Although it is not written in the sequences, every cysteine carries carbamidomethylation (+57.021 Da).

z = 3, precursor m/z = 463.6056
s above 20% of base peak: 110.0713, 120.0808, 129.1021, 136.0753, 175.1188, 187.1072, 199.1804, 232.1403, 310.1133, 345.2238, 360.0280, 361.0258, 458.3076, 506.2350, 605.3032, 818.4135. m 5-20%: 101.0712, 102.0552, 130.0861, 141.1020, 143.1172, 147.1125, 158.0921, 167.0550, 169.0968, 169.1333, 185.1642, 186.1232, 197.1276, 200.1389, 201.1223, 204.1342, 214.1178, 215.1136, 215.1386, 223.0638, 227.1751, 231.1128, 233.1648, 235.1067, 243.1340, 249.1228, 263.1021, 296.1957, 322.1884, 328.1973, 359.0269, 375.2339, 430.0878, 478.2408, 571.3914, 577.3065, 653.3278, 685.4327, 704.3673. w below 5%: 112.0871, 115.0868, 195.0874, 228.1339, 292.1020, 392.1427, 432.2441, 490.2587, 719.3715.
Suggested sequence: DGHPVVVNILIGR [near certain]
Modifications: none
Molecular formula: C62H105N19O17
Calculated mass: 1387.7936 Da
Precursor mass error: +1.0 ppm
Intensity explained: 41%
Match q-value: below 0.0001
Source protein: 2-hydroxyacyl-CoA lyase 2 (ILVBL, A1L0T0)
Species: Homo sapiens
Neutral mass: 1387.795 Da
Assigned peaks:
y3	345.2238
y4	458.3076
y1	175.1188
b6	605.3032
b3	310.1133
imm(H)	110.0713
b5	506.2350
b8	818.4135
y2	232.1403
y6	685.4327
b7	704.3673
y1-NH3	158.0921
y2-NH3	215.1136
y5	571.3914
a6	577.3065
a5	478.2408
y3-NH3	328.1973
internal PVV	296.1957
imm(R-NH3)	112.0871
b3-H2O	292.1020

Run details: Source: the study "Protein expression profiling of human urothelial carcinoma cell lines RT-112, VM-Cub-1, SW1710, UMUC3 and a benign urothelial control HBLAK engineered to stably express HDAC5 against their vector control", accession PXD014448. The sample was obtained from Homo sapiens. Sample details: strain: UM-UC-3; material: cultured cells; genotype: empty vector control; health: urothelial carcinoma; medium: DMEM GlutaMAX with 10% fetal calf serum. The protease used was trypsin. Run on Q Exactive, fragmented with HCD.